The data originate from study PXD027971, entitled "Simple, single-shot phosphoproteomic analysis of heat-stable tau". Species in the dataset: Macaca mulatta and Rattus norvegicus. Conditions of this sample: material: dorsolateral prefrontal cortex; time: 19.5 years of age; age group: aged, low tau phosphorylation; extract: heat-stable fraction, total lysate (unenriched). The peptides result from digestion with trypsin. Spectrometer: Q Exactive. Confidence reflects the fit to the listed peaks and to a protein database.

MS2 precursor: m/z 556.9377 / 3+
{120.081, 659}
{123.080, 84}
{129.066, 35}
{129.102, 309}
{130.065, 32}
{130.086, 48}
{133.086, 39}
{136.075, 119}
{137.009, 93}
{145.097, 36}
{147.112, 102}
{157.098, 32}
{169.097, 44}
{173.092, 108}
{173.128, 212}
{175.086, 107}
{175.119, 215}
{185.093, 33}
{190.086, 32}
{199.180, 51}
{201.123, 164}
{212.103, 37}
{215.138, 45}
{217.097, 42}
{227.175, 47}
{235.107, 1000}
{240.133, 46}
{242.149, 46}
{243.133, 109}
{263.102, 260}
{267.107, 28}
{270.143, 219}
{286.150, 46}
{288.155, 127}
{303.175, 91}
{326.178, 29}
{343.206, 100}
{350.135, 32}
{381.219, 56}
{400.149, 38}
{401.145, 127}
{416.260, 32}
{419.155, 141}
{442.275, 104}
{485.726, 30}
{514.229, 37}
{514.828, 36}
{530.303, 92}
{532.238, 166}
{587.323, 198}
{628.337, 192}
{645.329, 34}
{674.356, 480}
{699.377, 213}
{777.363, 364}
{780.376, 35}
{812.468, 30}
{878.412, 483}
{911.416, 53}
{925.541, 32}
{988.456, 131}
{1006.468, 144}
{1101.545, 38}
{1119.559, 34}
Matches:
- DFSSIIQTCSGNIQR | 0.99
Modifications: none | Molecular formula: C69H113N21O25S | Calculated monoisotopic mass: 1667.7937 Da | Error: -1.5 ppm | Intensity explained: 67% | Backbone bonds with an ion: 12 of 14 | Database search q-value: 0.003 | Order not fixed by the main ion series: D1-F2, S4-I5
Assignments: immonium F 120.081, internal-SI-CO 173.128, y1 175.119, internal-II-CO 199.180, internal-SI 201.123, internal-II 227.175, a2 235.107, internal-IQ 242.149, b2 263.102, internal-SSI-H2O 270.143, y2-NH3 286.150, internal-SSI 288.155, y2 303.175, b3 350.135, y3 416.260, b4-H2O 419.155, y4 530.303, b5-H2O 532.238, y5 587.323, b6-H2O 645.329, y6 674.356, y7 777.363, y8 878.412, y9-H2O 988.456, y9 1006.468, y10-H2O 1101.545, y10 1119.559